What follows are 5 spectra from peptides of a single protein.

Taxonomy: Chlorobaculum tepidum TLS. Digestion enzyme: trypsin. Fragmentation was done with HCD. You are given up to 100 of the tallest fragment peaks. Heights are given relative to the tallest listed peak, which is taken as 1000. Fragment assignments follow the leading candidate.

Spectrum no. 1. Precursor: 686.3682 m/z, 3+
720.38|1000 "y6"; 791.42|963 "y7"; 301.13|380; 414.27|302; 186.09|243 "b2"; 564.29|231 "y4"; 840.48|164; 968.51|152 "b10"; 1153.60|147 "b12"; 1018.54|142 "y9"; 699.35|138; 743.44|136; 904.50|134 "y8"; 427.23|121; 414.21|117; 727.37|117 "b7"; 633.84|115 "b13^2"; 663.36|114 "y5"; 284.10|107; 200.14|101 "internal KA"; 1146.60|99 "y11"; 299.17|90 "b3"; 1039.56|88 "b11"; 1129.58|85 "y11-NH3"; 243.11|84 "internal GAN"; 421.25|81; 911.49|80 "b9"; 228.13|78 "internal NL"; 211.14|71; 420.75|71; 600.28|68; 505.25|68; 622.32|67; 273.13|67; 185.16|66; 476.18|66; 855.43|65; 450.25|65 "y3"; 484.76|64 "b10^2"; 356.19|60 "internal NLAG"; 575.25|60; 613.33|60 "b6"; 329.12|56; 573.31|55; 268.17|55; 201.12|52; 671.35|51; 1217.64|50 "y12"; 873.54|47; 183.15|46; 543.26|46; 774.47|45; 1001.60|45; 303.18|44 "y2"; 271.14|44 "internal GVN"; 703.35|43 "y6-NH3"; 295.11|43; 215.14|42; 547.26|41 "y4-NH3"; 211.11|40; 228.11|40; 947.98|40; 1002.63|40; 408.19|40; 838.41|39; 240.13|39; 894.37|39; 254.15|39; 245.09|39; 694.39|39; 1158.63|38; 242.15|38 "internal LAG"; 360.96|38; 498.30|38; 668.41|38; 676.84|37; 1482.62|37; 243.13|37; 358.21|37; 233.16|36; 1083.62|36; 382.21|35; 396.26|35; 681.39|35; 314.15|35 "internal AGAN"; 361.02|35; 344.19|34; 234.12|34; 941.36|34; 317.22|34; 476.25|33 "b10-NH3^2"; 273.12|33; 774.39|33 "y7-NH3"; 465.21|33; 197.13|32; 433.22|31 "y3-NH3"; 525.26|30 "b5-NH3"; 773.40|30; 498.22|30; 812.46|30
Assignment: ANLDKANLAGANLAGVNFQR
How sure: very high
Likely also present: YHIEGVM[Oxidation]GPDEFHEELPGSGKPGLK, charge 4, m/z 685.58; its peaks: b2 301.13, y3 317.22, b3 414.21, y4 414.27, b4 543.26, b5 600.28, b6 699.35, y8 743.44

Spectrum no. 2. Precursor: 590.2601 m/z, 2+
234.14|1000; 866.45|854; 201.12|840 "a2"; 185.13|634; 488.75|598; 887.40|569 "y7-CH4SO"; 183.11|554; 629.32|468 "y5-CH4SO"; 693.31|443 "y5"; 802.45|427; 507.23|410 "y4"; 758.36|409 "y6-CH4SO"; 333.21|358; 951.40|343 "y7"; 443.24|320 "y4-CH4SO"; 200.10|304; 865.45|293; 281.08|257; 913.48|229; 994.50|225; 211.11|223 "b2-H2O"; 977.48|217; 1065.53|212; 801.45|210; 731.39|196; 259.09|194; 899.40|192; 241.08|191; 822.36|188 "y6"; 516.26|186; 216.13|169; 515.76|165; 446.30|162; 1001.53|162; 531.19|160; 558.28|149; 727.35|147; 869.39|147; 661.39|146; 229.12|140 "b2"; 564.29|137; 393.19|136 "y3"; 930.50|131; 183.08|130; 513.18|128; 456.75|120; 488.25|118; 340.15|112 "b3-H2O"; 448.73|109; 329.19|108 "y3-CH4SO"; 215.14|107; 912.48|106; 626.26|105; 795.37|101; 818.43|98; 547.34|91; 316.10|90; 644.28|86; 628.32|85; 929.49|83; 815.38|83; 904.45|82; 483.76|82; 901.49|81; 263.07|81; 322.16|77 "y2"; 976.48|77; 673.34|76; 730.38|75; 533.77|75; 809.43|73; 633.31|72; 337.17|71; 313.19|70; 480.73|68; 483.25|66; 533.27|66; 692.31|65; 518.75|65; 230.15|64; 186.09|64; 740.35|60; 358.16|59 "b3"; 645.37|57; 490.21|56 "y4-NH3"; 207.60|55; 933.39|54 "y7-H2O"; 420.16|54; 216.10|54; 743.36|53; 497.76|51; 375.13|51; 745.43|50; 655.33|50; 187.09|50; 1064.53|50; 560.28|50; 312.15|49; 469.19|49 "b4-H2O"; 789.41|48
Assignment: EVEEWNAM[Oxidation]R
How sure: very high
Likely also present: IAQGM[Oxidation]NTLVSK, charge 2, m/z 589.32; its peaks: b2 185.13, y2 234.14, b3 313.19, y3 333.21, y4 446.30, y5 547.34, y6 661.39, y8 865.45

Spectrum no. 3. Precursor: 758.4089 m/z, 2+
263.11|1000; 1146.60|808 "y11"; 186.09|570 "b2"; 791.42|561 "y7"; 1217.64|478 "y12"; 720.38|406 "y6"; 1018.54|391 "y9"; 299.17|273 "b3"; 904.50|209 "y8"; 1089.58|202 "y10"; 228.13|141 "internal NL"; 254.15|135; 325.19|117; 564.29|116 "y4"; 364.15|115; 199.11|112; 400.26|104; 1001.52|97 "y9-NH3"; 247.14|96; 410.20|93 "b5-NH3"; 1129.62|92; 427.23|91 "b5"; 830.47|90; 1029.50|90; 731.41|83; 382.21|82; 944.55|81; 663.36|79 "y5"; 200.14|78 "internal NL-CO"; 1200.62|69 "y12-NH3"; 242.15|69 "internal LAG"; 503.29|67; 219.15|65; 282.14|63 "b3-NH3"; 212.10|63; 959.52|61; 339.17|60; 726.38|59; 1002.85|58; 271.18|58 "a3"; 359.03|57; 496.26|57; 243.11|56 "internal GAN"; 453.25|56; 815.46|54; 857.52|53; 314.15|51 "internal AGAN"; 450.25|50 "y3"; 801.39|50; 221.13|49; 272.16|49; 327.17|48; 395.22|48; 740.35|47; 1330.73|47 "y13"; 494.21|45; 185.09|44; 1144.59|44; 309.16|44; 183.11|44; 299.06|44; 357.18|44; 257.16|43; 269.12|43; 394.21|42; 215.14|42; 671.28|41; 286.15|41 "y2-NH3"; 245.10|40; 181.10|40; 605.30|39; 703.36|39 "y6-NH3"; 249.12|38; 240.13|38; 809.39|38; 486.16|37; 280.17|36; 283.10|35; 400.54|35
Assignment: ANLAGANLAGVNFQR
How sure: high

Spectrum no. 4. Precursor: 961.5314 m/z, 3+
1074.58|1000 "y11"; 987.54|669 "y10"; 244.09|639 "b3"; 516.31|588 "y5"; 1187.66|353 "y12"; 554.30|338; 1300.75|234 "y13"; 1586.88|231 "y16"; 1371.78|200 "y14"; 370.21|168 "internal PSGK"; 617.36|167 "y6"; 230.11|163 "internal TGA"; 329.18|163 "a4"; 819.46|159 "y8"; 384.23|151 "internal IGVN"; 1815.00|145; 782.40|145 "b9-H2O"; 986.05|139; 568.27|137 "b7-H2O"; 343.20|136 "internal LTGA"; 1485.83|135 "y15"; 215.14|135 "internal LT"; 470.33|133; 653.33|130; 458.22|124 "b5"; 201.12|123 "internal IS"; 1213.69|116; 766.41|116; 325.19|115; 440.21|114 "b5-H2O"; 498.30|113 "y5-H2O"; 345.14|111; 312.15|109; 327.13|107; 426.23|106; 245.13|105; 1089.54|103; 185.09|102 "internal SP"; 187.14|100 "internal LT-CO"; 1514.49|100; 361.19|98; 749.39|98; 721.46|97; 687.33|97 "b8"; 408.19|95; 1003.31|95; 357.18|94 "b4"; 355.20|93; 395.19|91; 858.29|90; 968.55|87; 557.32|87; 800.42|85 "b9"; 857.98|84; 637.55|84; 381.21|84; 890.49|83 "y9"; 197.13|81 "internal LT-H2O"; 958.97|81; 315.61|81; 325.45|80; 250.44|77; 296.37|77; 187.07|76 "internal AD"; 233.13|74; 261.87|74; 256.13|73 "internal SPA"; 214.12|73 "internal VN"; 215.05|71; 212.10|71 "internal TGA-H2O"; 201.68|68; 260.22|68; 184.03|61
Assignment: GADLTGATLIGVNLTNALISPATTTPSGKK
How sure: very high

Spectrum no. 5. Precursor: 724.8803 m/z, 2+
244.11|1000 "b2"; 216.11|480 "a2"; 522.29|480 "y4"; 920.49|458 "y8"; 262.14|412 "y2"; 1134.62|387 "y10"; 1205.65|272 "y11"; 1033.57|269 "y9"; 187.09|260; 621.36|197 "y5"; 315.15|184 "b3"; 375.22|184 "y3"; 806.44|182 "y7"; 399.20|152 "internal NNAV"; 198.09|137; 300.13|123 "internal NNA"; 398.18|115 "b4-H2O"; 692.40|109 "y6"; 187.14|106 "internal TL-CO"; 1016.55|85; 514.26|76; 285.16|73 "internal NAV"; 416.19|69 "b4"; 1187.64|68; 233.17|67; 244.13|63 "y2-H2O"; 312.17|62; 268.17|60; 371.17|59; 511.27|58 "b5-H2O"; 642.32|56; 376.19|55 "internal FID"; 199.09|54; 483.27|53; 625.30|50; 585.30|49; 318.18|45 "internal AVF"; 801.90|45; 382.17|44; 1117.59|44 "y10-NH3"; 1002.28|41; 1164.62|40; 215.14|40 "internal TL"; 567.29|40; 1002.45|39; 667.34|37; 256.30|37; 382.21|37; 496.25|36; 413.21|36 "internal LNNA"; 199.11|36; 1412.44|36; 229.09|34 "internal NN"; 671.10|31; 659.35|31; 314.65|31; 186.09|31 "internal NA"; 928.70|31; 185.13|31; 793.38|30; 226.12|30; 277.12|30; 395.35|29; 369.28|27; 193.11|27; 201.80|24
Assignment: GWATLNNAVFIDK
How sure: very high

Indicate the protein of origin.
Pentapeptide repeat family protein (CT2067, Q8KAT8).

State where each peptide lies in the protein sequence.
EVEEWNAMR (259-267), ANLDKANLAGANLAGVNFQR (305-324), ANLAGANLAGVNFQR (310-324), GADLTGATLIGVNLTNALISPATTTPSGKK (394-423), GWATLNNAVFIDK (427-439).

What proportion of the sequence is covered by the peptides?
72 of 439 residues (16%).